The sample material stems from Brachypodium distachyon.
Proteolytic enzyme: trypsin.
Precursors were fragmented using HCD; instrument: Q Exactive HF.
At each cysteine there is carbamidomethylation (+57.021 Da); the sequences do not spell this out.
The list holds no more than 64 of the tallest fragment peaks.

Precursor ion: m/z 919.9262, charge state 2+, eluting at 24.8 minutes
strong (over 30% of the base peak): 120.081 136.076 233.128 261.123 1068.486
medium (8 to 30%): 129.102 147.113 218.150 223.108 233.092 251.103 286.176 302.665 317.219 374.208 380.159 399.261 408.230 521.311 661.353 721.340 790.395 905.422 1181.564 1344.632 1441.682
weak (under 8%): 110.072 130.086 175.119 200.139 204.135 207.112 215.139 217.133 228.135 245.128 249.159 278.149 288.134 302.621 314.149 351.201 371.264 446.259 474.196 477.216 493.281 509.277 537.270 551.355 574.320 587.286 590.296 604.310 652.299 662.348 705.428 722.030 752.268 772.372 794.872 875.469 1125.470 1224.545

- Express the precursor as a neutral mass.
  Neutral mass = 2 × (m/z − 1.00728) = 1837.838 Da.

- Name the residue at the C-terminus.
  It is lysine (K).

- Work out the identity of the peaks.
  147.113: y1 +K, 218.150: y2 +A, 317.219: y3 +V, 446.259: y4 +E, 574.320: y5 +Q, 661.353: y6 +S, 790.395: y7 +E, 905.422: y8 +D, 1068.486: y9 +Y, 1181.564: y10 +L, 1344.632: y11 +Y, 1441.682: y12 +P, 721.340: y12^2, 251.103: b2 +YS, 129.102: y1-H2O, 130.086: y1-NH3, 200.139: y2-H2O, 233.092: b2-H2O, 380.159: b3-H2O, 477.216: b4-H2O, 223.108: a2, 217.133: FP-CO internal, 233.128: PY-CO internal, 245.128: FP internal, 261.123: PY internal, 374.208: PYL internal, 537.270: PYLY internal, 652.299: PYLYD internal, 120.081: Imm-F, 136.076: Imm-Y

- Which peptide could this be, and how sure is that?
  YSFPYLYDESQEVAK
Confidence: confident

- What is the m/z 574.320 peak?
  The signal at m/z 574.320 corresponds to y5, namely the last 5 residues (QEVAK), charge 1+.